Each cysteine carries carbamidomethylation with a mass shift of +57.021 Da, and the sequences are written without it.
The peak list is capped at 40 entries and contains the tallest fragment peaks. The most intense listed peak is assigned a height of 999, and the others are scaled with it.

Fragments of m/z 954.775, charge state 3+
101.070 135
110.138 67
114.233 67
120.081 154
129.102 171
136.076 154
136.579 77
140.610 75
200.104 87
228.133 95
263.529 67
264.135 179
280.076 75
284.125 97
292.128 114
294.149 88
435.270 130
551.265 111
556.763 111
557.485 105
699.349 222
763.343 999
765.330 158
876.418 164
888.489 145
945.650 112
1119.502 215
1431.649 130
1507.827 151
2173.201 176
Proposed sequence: QYNYEFKDTELAQINELPDAWM[Oxidation]K (very likely)
Matched intensity: 67% | Cleavages seen: 7 of 22 | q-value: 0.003 | Taxon: Drosophila melanogaster | Residues whose order the peaks leave open: Q1-Y2, N3-L11, A12-I14, N15-E16, P18-D19, A20-W21, M22-K23
Peaks accounted for:
101.070  a1
120.081  immonium F
129.102  y1-H2O
136.076  immonium Y
200.104  int(AQ)
228.133  int(IN)
264.135  a2
284.125  int(PDA)
292.128  b2
294.149  y2
551.265  y4
699.349  y6-CH4SO
763.343  y6
876.418  y7
1119.502  y9
1431.649  b11

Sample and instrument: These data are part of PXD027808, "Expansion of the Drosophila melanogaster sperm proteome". Species sampled: Drosophila melanogaster. Sperm in LDS buffer with reducing agent, 1D SDS-PAGE, in-gel trypsin digestion; nano C18 EASY-spray column, 120 min acetonitrile gradient; Q Exactive, data-dependent Top 20 MS/MS. The peptides result from digestion with trypsin. Data were collected on Q Exactive.